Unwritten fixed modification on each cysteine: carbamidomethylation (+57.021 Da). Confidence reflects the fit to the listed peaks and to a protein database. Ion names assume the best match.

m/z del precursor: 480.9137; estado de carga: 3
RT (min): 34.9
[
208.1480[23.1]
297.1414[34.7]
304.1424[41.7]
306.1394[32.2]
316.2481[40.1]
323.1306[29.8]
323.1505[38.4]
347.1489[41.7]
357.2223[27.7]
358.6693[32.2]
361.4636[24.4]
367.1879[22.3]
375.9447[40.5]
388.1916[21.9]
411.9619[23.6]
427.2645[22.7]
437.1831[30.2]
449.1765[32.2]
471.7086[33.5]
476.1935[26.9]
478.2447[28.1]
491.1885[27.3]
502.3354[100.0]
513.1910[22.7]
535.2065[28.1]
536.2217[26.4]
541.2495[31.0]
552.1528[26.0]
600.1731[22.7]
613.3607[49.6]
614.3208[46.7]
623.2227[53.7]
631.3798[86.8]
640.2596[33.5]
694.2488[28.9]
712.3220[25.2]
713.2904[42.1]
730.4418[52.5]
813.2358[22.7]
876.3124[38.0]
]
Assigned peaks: 323.1505 b(3)+, 347.1489 b(7)-H2O++, 502.3354 y(4)+, 613.3607 y(5)-H2O+, 623.2227 b(6)-NH3+, 631.3798 y(5)+, 640.2596 b(6)+, 694.2488 b(7)-NH3+, 730.4418 y(6)+
Leading candidate: QGHMADAVETLIR
How sure: strong
Other contenders: none
Modifications: none; Monoisotopic mass: 1439.7191 Da; Precursor error: +0.1 ppm; Bonds covered: 5 of 12; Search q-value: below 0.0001; Organism: Caulobacter vibrioides; Precursor neutral mass: 1439.719 Da

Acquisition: In terms of species, the sample is from Caulobacter vibrioides NA1000. Sample details: strain: NA1000; medium: PYE. The digestion used trypsin. What were the spectra measured on? timsTOF Pro.